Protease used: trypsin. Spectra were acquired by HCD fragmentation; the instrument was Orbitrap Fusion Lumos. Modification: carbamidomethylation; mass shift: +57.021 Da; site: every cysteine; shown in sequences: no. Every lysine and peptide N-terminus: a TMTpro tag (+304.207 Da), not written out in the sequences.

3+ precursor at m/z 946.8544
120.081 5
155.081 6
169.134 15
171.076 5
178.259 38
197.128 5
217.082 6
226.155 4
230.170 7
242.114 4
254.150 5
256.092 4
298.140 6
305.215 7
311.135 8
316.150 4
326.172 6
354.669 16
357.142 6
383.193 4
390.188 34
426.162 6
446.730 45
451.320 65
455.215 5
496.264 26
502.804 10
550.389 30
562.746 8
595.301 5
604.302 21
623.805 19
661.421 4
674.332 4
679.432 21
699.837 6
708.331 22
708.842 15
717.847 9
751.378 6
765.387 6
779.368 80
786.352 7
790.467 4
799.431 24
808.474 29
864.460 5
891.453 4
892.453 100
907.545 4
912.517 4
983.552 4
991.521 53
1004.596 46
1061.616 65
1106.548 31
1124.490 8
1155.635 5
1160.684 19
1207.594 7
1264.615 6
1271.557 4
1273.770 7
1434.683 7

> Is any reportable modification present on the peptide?
Negative.

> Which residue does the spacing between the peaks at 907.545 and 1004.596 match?
The spacing of 97.051 matches proline (P), whose residue mass is 97.053.

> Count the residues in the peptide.
The peptide has 22 residues.

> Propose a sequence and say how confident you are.
GGCEAIVDTGTSLLVGPVEEVK (near certain, 99%)

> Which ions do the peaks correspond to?
155.08 (internal GP), 169.13 (internal PV-CO), 197.13 (internal PV), 217.08 (internal DT), 254.15 (internal VGP), 298.14 (internal VDT-H2O), 305.22 (tag ion), 316.15 (internal VDT), 326.17 (internal PVE), 383.19 (internal GPVE), 451.32 (y1), 455.22 (internal PVEE), 502.80 (y6++), 550.39 (y2), 661.42 (y3-H2O), 679.43 (y3), 708.33 (b4), 751.38 (a5), 779.37 (b5), 790.47 (y4-H2O), 808.47 (y4), 864.46 (a6), 892.45 (b6), 907.55 (y5), 991.52 (b7), 1004.60 (y6), 1061.62 (y7), 1106.55 (b8), 1160.68 (y8), 1207.59 (b9), 1264.62 (b10), 1273.77 (y9), 1434.68 (b12-H2O)

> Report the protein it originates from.
Cathepsin D (Ctsd, P18242), residues 286 to 307; it is shared, with other genes numbering 1.

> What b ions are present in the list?
b4, b5, b6, b7, b8, b9 and b10.

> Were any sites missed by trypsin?
There are none.

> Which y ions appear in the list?
y1, y2, y3, y4, y5, y6, y7, y8 and y9.